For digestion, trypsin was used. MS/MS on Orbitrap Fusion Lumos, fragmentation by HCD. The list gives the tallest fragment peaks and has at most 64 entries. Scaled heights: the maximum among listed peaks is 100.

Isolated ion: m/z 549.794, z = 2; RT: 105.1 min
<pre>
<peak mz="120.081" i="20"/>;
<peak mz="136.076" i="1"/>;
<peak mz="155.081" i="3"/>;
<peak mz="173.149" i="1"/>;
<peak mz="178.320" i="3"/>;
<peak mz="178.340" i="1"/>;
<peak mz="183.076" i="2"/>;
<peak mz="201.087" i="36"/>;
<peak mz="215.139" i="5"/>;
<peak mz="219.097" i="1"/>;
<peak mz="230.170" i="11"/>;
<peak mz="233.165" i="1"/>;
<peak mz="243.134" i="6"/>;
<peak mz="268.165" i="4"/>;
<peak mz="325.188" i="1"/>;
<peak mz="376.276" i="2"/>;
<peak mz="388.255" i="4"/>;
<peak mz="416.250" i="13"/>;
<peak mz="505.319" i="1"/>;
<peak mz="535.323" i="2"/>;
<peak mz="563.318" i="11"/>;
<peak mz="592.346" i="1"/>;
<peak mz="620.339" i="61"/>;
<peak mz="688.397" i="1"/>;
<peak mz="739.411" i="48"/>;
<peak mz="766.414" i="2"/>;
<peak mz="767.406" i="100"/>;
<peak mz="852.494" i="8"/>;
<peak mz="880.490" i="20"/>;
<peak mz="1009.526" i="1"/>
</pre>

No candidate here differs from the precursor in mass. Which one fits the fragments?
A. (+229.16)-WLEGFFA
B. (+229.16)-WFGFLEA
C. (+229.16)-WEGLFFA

(+229.16)-WFGFLEA (B).

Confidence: 0.99
Labelled peaks:
m/z 767.406: b4
m/z 620.339: b3
m/z 739.411: a4
m/z 201.087: y2-H2O
m/z 120.081: immonium F
m/z 880.490: b5
m/z 416.250: b1
m/z 563.318: b2
m/z 230.170: tag ion
m/z 852.494: a5
m/z 243.134: internal LE
m/z 215.139: internal LE-CO
m/z 388.255: a1
m/z 535.323: a2
m/z 219.097: y2
m/z 1009.526: b6
m/z 592.346: a3